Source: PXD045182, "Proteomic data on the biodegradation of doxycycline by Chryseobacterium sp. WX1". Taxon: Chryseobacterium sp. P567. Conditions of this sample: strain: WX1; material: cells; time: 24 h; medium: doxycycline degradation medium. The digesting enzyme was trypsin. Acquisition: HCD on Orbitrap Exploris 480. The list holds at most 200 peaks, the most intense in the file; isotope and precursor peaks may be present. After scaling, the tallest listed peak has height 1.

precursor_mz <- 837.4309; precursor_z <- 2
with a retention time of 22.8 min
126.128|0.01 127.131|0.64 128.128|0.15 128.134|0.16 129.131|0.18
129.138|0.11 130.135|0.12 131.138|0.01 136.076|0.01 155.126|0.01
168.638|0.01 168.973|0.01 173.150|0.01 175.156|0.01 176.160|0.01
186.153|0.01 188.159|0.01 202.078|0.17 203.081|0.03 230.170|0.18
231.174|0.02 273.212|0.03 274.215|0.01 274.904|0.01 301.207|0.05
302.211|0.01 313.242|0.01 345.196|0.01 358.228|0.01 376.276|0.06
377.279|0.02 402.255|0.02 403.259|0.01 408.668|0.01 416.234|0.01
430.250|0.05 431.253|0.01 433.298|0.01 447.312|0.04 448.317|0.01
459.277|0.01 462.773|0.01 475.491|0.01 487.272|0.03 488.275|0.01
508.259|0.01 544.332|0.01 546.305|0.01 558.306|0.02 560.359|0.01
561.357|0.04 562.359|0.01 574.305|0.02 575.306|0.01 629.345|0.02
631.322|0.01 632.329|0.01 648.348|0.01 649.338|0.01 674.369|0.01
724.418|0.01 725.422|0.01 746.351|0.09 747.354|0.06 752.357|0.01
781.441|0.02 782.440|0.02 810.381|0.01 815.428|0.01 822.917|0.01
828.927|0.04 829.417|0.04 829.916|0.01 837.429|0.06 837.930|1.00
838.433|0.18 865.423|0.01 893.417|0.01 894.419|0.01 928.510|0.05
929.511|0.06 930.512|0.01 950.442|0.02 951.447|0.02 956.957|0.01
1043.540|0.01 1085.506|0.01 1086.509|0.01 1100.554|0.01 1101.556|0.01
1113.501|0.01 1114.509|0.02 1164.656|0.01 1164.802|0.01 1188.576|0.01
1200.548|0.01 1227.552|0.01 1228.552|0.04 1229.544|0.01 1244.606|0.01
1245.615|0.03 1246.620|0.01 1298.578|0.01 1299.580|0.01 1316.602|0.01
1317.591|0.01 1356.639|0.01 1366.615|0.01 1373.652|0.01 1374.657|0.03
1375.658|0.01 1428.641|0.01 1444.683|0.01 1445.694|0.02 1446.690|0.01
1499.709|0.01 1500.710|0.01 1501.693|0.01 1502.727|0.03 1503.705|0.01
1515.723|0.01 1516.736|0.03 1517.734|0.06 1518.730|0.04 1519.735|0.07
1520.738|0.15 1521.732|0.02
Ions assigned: y1 +K(+229.16) 376.276 | y2 +A 447.312 | y3 +N 561.357 | y4 +Y 724.418 | y5 +G 781.441 | y6 +F 928.510 | y7 +D 1043.540 | y8 +G 1100.554 | y10 +GS 1244.606 | y11 +E 1373.652 | b1 +(+229.16)-A 301.207 | b2 +E 430.250 | b3 +G 487.272 | b4 +S 574.305 | b5 +G 631.322 | b6 +D 746.351 | b7 +F 893.417 | b8 +G 950.442 | b9 +Y 1113.501 | b10 +N 1227.552 | b11 +A 1298.578 | y3-NH3 544.332 | y11-NH3 1356.639 | a1 273.212 | a2 402.255 | a3 459.277 | a4 546.305 | a7 865.423 | a9 1085.506 | precursor-NH3^2 828.927 | precursor^2 837.429 | immonium Y 136.076 | whole tag 230.170 | reporter ion 126.128 | reporter ion 127.131 | reporter ion 128.128 | reporter ion 128.134 | reporter ion 129.131 | reporter ion 129.138 | reporter ion 130.135 | reporter ion 131.138 | whole tag M+1 231.174 | a1 M+1 274.215 | b1 M+1 302.211 | y1 M+1 377.279 | a2 M+1 403.259 | b2 M+1 431.253 | y2 M+1 448.317 | b3 M+1 488.275 | y3 M+1 562.359 | b4 M+1 575.306 | b5 M+1 632.329 | y4 M+1 725.422 | b6 M+1 747.354 | y5 M+1 782.440 | b7 M+1 894.419 | y6 M+1 929.511 | y6 M+2 930.512 | b8 M+1 951.447 | a9 M+1 1086.509 | b11 M+1 1299.580
Potential peptides:
1. (+229.16)-AEGSGDFGYNAK(+229.16)	0.99
PTMs: a TMT 6/10/11-plex tag on the N-terminus and a TMT 6/10/11-plex tag on K12; Monoisotopic mass: 1672.8462 Da; Intensity explained: 53%; Cleavages seen: 11 of 11; Neutral mass: 1672.847 Da; Residues the ladder does not order: none